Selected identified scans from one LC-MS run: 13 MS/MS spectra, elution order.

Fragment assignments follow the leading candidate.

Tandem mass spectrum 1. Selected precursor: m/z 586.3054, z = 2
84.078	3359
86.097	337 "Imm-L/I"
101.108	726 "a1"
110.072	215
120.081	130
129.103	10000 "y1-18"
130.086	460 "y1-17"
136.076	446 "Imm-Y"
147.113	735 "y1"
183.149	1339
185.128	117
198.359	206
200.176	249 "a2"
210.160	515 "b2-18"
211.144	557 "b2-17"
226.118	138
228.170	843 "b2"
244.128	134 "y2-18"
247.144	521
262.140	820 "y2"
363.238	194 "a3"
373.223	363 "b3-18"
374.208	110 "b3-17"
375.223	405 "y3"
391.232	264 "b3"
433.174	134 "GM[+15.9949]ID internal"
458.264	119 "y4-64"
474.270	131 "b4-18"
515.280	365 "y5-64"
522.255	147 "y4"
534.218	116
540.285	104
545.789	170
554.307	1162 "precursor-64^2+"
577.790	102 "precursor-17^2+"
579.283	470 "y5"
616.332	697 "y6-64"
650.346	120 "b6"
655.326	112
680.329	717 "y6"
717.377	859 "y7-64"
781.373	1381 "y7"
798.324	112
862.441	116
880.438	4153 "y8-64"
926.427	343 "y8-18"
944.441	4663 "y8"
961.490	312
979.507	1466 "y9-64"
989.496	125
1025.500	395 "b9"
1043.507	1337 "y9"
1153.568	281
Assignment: KVYTTGM[+15.9949]IDK (prob. 99%)
Error: +0.7 ppm
Share of listed intensity explained: 83%
Cleavages seen: 9 of 9
Neutral mass: 1170.596 Da
Residues the ladder does not order: none

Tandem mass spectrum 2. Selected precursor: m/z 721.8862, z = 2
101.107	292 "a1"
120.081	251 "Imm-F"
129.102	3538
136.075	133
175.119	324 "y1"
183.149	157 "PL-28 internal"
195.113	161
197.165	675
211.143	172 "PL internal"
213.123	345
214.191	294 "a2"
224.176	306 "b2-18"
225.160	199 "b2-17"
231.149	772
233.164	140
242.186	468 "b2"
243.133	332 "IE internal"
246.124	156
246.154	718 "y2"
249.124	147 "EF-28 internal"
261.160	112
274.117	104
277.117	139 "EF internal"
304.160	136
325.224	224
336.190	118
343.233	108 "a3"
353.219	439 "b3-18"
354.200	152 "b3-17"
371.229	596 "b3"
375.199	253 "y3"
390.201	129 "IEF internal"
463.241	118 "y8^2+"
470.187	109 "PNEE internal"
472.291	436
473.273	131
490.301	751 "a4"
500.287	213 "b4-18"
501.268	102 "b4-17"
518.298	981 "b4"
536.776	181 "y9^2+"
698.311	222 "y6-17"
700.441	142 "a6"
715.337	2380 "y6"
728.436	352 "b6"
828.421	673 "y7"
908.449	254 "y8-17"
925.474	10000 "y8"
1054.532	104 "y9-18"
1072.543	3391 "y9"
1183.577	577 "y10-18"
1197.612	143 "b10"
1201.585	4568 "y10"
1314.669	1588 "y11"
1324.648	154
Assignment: KIEFPLPNEEAR (prob. 99%)
Error: +0.9 ppm
Share of listed intensity explained: 82%
Cleavages seen: 9 of 11
Neutral mass: 1441.758 Da
Residues the ladder does not order: P7-E9

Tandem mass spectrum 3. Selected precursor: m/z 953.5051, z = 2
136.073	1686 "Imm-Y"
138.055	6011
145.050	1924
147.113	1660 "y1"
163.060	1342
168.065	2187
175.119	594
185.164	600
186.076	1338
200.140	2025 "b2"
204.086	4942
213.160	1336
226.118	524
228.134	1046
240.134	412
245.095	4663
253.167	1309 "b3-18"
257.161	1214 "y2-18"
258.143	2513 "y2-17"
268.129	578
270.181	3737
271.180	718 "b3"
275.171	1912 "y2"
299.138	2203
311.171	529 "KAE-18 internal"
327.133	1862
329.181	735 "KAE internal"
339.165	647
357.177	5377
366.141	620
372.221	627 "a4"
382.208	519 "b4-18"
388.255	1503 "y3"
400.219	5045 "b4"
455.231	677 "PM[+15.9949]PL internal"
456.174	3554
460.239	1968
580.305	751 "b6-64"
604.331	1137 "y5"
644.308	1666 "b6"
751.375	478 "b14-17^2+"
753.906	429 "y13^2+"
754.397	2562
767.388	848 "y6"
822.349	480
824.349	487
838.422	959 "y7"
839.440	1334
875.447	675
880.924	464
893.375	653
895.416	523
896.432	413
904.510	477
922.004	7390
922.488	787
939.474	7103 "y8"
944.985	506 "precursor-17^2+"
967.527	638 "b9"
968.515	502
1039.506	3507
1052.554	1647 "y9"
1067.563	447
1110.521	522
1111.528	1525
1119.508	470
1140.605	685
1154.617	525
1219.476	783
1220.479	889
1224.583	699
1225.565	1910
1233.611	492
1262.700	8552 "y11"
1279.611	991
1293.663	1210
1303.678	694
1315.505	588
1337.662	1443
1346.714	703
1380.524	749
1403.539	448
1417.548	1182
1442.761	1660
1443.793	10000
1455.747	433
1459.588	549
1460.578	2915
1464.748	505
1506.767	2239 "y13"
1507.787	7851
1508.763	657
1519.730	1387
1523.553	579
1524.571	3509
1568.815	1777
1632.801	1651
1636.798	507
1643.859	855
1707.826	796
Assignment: AKAEPM[+15.9949]PLITAYSEIQK (prob. 99%)
Error: +2.0 ppm
Share of listed intensity explained: 29%
Cleavages seen: 12 of 16
Neutral mass: 1904.996 Da
Residues the ladder does not order: A1-K2, P5-M6, P7-L8, S13-E14

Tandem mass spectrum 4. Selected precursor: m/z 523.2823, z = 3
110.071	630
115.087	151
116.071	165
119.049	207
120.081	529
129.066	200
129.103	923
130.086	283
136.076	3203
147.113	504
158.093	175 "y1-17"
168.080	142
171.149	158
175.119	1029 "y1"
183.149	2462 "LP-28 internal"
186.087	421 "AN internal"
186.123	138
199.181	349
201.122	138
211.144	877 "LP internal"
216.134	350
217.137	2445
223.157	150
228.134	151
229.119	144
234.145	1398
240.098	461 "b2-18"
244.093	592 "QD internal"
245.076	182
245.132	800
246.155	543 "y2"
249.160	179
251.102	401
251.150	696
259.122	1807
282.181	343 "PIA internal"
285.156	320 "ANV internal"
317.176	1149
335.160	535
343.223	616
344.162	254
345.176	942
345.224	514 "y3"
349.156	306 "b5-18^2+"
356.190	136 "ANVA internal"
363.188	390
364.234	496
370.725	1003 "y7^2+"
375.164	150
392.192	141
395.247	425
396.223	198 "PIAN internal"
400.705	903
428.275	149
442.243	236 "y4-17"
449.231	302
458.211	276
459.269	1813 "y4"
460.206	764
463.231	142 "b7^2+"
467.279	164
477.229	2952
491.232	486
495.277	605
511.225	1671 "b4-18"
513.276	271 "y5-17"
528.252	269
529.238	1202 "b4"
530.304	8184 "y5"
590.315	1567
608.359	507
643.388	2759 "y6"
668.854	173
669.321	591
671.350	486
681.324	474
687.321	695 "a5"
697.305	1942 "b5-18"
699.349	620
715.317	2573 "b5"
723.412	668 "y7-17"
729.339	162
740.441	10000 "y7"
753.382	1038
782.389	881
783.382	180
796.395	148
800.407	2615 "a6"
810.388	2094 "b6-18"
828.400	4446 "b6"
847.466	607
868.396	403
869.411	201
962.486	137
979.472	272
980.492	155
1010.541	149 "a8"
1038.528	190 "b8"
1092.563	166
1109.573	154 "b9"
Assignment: EQDRWLPIANVAR (prob. 99%)
Error: -1.0 ppm
Share of listed intensity explained: 58%
Cleavages seen: 9 of 12
Neutral mass: 1566.825 Da
Residues the ladder does not order: E1-R4
Probable co-eluting peptide: MILHLKDEQLDYLNESK, charge 4, m/z 523.02; its peaks: 147.113 y1 | 234.145 y2 | 245.132 b2 | 363.188 y3 | 477.229 y4 | 495.277 b4 | 590.315 y5 | 608.359 b5 | 753.382 y6

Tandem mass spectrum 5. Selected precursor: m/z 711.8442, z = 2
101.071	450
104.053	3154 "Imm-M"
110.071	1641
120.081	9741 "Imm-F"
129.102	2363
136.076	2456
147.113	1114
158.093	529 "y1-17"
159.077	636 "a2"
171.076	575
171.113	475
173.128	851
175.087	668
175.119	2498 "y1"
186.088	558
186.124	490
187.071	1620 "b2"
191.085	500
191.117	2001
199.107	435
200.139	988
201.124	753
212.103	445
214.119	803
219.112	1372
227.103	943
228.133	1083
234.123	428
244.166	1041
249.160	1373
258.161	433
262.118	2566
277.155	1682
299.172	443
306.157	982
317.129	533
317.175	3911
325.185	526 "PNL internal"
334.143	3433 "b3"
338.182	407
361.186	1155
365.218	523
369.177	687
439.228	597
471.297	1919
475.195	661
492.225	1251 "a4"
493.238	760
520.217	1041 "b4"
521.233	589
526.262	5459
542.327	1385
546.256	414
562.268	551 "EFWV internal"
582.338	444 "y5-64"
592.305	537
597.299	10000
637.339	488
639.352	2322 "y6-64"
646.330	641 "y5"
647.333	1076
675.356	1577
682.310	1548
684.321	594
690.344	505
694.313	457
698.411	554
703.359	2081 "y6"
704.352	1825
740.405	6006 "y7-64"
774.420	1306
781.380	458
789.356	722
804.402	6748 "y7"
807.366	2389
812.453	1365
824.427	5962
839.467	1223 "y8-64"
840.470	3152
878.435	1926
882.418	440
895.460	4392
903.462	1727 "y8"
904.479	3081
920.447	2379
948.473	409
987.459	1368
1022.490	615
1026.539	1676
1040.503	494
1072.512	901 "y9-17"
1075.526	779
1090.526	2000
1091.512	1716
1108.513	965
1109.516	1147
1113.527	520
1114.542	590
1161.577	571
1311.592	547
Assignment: GEFWVTGPNLM[+15.9949]R (prob. 99%)
Error: -1.6 ppm
Share of listed intensity explained: 30%
Cleavages seen: 7 of 11
Neutral mass: 1421.674 Da
Residues the ladder does not order: G1-E2, P8-M11
Probable co-eluting peptide: LGADHPDTLTSMANLASTYR, charge 3, m/z 712.01; its peaks: 171.113 b2 | 338.182 y2 | 439.228 y3 | 526.262 y4 | 597.299 y5 | 807.366 b8 | 824.427 y7 | 895.460 y8 | 920.447 b9 | 1113.527 y10

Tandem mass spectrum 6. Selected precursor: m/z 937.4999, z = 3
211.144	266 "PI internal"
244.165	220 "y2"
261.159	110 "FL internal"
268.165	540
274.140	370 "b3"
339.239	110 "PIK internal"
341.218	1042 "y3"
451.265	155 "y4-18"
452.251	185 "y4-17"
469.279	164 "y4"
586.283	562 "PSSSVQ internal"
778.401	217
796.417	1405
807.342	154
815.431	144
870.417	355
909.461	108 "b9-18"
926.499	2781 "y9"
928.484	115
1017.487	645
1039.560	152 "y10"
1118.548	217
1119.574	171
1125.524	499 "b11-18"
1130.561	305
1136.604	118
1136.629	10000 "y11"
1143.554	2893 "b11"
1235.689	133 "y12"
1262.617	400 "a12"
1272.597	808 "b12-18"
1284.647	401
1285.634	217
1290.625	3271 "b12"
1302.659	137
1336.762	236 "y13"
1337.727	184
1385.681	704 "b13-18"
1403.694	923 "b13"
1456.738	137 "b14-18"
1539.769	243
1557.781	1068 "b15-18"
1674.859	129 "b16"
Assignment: TATPIKGEETDFLATVPLPSSSVQPPK (prob. 90%)
Error: +1.0 ppm
Share of listed intensity explained: 83%
Cleavages seen: 12 of 26
Neutral mass: 2809.478 Da
Residues the ladder does not order: T1-T3, P4-D11, P19-V23, P26-K27

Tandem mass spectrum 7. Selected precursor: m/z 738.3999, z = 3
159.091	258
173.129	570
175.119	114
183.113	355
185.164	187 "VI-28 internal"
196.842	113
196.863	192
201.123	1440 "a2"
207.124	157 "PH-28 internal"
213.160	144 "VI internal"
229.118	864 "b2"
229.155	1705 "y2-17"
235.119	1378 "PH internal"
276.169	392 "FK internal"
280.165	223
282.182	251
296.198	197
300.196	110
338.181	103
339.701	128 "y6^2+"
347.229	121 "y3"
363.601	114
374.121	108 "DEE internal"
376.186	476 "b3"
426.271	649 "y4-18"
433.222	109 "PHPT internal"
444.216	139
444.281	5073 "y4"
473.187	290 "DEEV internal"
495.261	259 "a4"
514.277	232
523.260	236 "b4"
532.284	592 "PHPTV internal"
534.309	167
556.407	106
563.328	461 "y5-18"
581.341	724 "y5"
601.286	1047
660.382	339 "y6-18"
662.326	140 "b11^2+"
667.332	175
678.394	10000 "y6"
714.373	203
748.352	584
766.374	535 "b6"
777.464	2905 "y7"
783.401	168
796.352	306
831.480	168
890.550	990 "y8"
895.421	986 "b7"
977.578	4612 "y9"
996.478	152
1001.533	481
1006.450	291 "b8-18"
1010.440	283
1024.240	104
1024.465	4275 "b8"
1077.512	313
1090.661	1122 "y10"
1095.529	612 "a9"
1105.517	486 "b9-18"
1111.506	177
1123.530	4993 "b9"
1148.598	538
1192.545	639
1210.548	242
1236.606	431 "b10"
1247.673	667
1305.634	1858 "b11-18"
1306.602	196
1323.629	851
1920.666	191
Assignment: IDFFKDEEVISIVPHPTVK (prob. 99%)
Error: -0.0 ppm
Share of listed intensity explained: 82%
Cleavages seen: 14 of 18
Neutral mass: 2212.178 Da
Residues the ladder does not order: I1-D2, K5-D6, T17-K19

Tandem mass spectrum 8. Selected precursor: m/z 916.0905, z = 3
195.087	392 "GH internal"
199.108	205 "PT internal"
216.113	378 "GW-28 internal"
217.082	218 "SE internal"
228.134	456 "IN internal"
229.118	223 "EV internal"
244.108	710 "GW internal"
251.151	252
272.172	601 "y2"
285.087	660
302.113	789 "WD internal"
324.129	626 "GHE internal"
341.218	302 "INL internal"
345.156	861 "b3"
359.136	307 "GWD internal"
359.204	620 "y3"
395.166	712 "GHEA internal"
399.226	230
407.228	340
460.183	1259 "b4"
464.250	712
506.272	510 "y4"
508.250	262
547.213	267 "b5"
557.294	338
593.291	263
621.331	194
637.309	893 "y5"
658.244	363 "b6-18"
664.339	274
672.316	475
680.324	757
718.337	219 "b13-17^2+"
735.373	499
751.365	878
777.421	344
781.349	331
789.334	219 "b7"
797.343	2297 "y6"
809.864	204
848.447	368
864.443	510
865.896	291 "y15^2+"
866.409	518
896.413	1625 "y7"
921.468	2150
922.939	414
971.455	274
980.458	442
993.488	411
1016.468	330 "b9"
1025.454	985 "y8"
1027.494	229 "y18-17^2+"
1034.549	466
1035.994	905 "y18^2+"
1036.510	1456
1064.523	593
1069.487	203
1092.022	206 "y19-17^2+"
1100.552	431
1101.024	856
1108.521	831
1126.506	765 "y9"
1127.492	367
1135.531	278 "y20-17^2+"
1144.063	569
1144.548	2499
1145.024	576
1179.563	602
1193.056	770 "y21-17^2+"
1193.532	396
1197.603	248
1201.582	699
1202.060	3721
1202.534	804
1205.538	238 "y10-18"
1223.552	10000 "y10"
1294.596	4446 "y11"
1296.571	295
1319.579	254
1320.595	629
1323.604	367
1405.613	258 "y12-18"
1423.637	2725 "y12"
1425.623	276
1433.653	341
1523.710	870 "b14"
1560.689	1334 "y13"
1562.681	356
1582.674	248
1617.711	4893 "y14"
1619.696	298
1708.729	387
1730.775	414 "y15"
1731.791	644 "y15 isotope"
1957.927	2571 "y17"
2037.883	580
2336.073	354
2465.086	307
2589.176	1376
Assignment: TGWDSEINLIGHEAPTEVC[+57.0215]MFSPR (prob. 99%)
Error: -1.1 ppm
Share of listed intensity explained: 59%
Cleavages seen: 19 of 23
Neutral mass: 2745.250 Da
Residues the ladder does not order: T1-W3, N8-L9, P23-R24

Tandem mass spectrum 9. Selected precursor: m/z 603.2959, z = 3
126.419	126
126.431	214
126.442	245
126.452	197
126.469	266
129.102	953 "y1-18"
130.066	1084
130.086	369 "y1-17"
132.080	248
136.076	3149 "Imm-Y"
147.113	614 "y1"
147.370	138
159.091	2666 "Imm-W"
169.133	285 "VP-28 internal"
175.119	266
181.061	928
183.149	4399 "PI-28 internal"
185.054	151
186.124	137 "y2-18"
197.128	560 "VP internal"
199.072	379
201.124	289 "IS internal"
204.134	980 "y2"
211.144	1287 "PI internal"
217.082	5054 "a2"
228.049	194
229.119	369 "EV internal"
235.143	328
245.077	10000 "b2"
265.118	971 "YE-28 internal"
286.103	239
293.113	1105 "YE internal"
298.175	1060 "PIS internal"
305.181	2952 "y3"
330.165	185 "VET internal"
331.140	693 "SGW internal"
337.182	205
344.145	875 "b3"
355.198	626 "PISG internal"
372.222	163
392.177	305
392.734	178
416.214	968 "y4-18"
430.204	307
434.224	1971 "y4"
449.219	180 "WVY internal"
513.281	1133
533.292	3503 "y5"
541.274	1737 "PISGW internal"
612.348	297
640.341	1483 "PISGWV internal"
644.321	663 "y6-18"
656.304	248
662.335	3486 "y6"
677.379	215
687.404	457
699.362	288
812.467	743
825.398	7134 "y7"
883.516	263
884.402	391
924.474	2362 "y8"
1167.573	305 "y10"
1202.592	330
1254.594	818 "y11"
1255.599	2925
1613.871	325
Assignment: DEVPISGWVYEVETGK (prob. 99%)
Error: -1.0 ppm
Share of listed intensity explained: 82%
Cleavages seen: 12 of 15
Neutral mass: 1806.866 Da
Residues the ladder does not order: D1-E2, P4-I5, G7-W8

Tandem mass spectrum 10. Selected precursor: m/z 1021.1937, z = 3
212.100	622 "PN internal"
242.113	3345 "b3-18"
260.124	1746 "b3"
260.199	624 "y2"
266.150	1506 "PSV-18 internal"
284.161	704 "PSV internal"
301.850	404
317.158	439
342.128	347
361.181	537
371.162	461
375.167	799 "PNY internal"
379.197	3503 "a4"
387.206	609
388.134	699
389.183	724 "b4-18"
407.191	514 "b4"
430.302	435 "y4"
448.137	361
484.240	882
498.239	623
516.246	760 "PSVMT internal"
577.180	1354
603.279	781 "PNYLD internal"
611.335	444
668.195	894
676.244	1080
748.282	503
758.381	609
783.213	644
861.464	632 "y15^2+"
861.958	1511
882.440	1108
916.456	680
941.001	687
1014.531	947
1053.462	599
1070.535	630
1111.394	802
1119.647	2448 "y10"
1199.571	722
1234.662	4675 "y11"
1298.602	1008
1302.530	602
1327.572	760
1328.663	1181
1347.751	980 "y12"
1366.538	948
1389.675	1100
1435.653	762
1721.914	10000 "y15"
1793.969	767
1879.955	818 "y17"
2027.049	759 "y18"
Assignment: TTGFPSVMTIFSAPNYLDVYNNKAAVLK (prob. 90%)
Error: -1.2 ppm
Share of listed intensity explained: 59%
Cleavages seen: 10 of 27
Neutral mass: 3060.559 Da
Residues the ladder does not order: T1-G3, P5-I10, S12-A13, P14-Y16, V19-A24, A25-V26, L27-K28

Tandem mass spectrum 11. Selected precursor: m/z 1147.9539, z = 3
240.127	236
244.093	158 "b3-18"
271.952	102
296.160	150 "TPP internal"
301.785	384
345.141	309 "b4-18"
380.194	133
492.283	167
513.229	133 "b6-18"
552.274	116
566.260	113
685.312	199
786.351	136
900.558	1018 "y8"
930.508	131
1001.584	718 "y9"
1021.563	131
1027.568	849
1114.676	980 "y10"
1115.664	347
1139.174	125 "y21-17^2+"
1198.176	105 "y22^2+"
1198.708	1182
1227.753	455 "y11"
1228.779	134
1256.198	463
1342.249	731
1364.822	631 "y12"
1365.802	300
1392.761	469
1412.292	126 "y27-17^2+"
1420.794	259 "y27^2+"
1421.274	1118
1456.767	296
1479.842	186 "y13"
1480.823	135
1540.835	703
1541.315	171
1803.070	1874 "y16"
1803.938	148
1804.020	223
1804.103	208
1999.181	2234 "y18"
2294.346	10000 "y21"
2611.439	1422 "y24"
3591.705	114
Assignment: SSSTPAAGTATDTPPTPVPIIDHLLTPTLTSLLR (prob. 90%)
Error: -0.1 ppm
Share of listed intensity explained: 69%
Cleavages seen: 12 of 33
Neutral mass: 3440.840 Da
Residues the ladder does not order: S1-A7, G8-A10, T11-D12, P14-T16, P17-V18, P19-I21, P27-R34

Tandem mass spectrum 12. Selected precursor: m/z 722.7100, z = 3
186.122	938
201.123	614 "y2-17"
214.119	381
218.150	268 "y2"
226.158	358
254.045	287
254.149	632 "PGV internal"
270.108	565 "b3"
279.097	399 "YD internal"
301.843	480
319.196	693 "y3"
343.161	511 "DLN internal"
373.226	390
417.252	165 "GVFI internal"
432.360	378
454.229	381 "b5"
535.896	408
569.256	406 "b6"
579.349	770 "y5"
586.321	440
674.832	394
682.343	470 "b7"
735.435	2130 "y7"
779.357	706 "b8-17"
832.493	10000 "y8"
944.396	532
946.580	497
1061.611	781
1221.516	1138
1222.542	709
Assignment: GPDLADLNFYDLPGVFITAK (prob. 90%)
Error: +1.7 ppm
Share of listed intensity explained: 70%
Cleavages seen: 9 of 19
Neutral mass: 2165.108 Da
Residues the ladder does not order: G1-D3, L4-A5, N8-L12, G14-V15, F16-I17, A19-K20

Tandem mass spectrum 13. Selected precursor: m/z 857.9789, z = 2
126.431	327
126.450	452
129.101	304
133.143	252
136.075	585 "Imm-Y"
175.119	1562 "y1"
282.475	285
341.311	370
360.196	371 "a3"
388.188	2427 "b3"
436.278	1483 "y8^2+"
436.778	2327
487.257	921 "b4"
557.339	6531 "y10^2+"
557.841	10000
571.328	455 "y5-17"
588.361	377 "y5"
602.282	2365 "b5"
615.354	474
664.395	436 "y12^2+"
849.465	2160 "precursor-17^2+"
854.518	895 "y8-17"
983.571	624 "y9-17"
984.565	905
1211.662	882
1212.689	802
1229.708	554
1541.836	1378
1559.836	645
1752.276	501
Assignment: [-17.0265]-QYLVDLEGLLGSLRR (prob. 90%)
Error: +1.1 ppm
Share of listed intensity explained: 51%
Cleavages seen: 6 of 14
Neutral mass: 1713.943 Da
Residues the ladder does not order: Q1-L3, L6-E7, G8-L10, G11-R14

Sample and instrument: The sample under study is from Sordaria macrospora. Recorded for this sample: strain: R19027 (wild type); genotype: wild type; genome: PRJNA391581; material: mycelium; time: 7 days; medium: BMM liquid medium; method: trypsin digestion, pH 8. Cleaved with trypsin.